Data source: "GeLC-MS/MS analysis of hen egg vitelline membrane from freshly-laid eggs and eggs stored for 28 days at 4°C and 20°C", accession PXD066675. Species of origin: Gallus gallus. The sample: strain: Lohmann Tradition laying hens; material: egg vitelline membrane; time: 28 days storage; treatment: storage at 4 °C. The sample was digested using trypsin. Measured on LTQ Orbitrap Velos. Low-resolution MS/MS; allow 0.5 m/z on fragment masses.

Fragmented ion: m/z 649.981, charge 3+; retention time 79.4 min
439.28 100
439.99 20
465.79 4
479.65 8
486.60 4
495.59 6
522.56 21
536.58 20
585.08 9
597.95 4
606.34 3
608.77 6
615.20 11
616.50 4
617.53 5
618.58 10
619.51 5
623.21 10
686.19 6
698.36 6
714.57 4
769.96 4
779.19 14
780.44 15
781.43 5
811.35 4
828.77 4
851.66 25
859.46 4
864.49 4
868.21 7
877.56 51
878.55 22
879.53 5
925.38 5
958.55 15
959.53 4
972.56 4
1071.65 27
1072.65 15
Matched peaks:
mz,ion
439.28,y(3)-H2O or y(7)++
479.65,b(8)++
536.58,b(9)++ or y(9)-H2O++
585.08,b(10)++
780.44,y(6)
781.43,y(6) 13C
851.66,y(14)++
859.46,b(7)
877.56,y(7)
878.55,y(7) 13C
925.38,y(15)++
958.55,b(8)
959.53,b(8) 13C
1071.65,b(9)
1072.65,b(9) 13C
Possible sequences:
- VFAEC[Carbamidomethyl]HDVIPPEPFYK | very likely
PTMs: carbamidomethylation on C5
Calculated mass: 1946.9237 Da
Explained intensity: 65%
Bonds covered: 6 of 15
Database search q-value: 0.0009
From protein: Mucin-5AC (A0A8V1A049)
Observed mass: 1946.921 Da